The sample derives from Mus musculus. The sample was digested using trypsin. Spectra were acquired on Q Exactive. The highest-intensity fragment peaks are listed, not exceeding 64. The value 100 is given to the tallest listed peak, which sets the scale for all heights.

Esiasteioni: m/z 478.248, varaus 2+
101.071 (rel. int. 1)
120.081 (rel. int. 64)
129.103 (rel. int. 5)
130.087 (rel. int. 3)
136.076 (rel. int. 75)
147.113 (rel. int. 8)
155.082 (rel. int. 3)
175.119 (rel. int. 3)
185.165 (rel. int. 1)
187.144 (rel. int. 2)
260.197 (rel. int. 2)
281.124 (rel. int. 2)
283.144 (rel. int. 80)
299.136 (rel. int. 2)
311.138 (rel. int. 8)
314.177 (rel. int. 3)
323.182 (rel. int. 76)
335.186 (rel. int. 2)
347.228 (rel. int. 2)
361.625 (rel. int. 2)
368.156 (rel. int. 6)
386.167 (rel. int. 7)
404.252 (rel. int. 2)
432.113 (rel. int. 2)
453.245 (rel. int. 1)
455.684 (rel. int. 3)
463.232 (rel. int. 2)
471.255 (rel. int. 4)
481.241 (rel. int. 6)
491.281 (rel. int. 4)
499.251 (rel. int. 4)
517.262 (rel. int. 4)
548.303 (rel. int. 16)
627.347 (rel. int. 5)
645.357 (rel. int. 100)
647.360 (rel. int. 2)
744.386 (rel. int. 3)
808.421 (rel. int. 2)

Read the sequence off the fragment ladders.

Neutral precursor mass: 954.481 Da, from m/z 478.248 at charge 2+.

We read the y series from the C-terminus, starting from water plus a proton (19.018):
y1 147.113: +128.095 = K
y2 260.197: +113.084 = L/I
y3 347.228: +87.031 = S
y4 404.252: +57.024 = G
y5 491.281: +87.029 = S
y6 548.303: +57.022 = G
y7 645.357: +97.054 = P
y8 808.421: +163.064 = Y
Step from the last y ion to MH+: 147.07 = F

The matched peptide reads FYPGSGSIK and has a calculated mass of 954.481 Da. Caveat: nothing in these steps tells L from I.

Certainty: very strong
Assignments:
120.081  F immonium
129.103  y1-H2O
130.087  y1-NH3
136.076  Y immonium
147.113  y1
155.082  int(PG)
260.197  y2
283.144  a2
299.136  int(PGSG)
311.138  b2
314.177  y7-H2O²⁺
323.182  y7²⁺
347.228  y3
386.167  int(PGSGS)
404.252  y4
491.281  y5
499.251  int(PGSGSI)
548.303  y6
627.347  y7-H2O
645.357  y7
808.421  y8